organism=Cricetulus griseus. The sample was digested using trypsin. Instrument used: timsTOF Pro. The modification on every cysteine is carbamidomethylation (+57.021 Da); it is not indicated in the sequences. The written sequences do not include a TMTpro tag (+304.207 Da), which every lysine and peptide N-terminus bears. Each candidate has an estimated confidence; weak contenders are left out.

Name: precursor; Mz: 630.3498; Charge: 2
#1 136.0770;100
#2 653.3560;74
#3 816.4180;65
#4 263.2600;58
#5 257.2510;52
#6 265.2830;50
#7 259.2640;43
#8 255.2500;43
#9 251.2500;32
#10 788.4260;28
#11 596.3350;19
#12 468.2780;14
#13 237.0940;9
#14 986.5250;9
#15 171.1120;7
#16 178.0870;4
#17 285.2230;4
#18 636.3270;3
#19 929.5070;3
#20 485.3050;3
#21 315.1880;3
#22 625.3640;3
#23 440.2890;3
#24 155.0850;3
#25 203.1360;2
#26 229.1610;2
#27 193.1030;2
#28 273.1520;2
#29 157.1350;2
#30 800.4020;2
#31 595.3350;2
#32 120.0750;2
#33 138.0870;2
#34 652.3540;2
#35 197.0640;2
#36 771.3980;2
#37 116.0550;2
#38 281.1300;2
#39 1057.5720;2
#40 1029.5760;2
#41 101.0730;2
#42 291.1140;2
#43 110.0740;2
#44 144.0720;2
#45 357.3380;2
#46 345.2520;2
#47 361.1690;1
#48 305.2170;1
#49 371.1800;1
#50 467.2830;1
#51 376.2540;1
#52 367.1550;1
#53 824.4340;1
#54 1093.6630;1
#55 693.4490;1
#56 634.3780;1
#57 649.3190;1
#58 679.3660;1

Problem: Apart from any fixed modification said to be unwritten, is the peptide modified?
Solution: No, none.

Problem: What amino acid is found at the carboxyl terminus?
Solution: L/I, that is, leucine or isoleucine.

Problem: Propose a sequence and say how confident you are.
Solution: YQGYIGAAL (0.99)

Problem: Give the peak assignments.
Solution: y2 at 203.1360, b1 at 468.2780, b2 at 596.3350, b3 at 653.3560, b4 at 816.4180, b5 at 929.5070, b6 at 986.5250, b7 at 1057.5720, b3-NH3 at 636.3270, a1 at 440.2890, a3 at 625.3640, a4 at 788.4260, int. IG at 171.1120, imm. Y at 136.0770

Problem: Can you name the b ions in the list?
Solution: b1, b2, b3, b4, b5, b6 and b7.

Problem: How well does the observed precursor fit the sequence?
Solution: Error in ppm: -2.5 (calculated m/z 630.3514).